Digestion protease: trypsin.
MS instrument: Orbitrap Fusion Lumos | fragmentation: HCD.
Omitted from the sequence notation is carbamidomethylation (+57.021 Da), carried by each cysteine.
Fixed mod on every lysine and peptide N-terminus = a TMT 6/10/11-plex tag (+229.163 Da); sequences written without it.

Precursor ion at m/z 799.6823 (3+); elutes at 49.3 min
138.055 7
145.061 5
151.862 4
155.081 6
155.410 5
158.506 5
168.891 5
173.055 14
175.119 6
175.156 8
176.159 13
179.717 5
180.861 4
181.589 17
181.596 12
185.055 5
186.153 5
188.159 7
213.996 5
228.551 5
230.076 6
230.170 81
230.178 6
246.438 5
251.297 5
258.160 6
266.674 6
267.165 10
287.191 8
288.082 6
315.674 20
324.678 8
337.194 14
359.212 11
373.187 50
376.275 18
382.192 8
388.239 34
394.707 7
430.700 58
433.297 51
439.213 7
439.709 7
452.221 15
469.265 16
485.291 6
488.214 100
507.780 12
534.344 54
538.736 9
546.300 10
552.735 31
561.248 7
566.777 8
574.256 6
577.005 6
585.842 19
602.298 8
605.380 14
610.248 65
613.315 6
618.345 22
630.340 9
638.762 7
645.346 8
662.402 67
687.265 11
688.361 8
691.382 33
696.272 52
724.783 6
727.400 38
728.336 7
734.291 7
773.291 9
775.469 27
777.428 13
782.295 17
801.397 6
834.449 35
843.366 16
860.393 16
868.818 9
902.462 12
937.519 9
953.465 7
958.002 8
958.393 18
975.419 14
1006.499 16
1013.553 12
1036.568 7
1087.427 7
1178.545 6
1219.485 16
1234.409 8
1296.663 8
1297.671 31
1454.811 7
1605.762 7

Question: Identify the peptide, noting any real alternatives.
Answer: ERDDDDEDGDGDGDGATGK 0.99

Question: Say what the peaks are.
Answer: 488.214 [b6^2], 230.170 [whole tag], 662.402 [y5], 610.248 [b8^2], 430.700 [b5^2], 534.344 [y3], 696.272 [b10^2], 433.297 [y2], 373.187 [b4^2], 834.449 [y7], 552.735 [b7^2], 315.674 [b3^2], 958.393 [b6-NH3], 376.275 [y1], 782.295 [b12^2], 1219.485 [b8], 1006.499 [y9], 843.366 [b5-NH3], 860.393 [b5], 975.419 [b6], 173.055 [int DG], 605.380 [y4], 777.428 [y6], 359.212 [b1], 687.265 [b10-H2O^2], 630.340 [b3], 773.291 [b12-H2O^2], 638.762 [b9^2], 728.336 [b4-NH3], 1087.427 [b7-NH3], 230.076 [int GDG], 613.315 [b3-NH3], 724.783 [b11^2], 288.082 [int DGD], 258.160 [b2^2], 1178.545 [y11], 145.061 [int DG-CO]